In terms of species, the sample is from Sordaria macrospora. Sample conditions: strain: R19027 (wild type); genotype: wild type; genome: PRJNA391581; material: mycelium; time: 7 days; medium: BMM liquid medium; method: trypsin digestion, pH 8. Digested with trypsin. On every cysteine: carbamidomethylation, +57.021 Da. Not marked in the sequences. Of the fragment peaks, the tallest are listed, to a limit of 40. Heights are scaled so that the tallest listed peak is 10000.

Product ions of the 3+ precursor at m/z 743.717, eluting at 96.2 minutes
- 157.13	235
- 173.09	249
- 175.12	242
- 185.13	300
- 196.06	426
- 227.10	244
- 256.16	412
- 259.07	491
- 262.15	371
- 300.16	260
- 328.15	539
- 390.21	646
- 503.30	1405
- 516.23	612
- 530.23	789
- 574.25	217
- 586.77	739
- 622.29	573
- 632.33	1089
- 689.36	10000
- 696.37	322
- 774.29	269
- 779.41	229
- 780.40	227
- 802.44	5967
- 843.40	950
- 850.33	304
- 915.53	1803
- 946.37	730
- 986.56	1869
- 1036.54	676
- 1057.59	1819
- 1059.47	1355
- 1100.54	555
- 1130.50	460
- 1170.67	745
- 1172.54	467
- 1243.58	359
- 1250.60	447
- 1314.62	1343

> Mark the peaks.
175.12 -> y1, 262.15 -> y2, 390.21 -> y3, 503.30 -> y4, 632.33 -> y5, 689.36 -> y6, 802.44 -> y7, 915.53 -> y8, 986.56 -> y9, 1057.59 -> y10, 1170.67 -> y11, 173.09 -> b2, 946.37 -> b8, 1059.47 -> b9, 530.23 -> b9++, 1172.54 -> b10, 586.77 -> b10++, 1243.58 -> b11, 622.29 -> b11++, 1314.62 -> b12, 157.13 -> int LA-CO, 185.13 -> int LA, 256.16 -> int LAA, 300.16 -> int LGE

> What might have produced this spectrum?
1. ATLDM(ox)HM(ox)NILAAILGEIQSR 99%

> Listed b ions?
b2, b8, b9, b10, b11 and b12.

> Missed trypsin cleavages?
None present.

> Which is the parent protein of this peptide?
SLY1 protein (SMACR_07829, A0A8S8ZNL5), residues 396 to 415.

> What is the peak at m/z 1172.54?
The signal at m/z 1172.54 corresponds to b10, namely the first 10 residues (ATLDMHMNIL), charge 1+.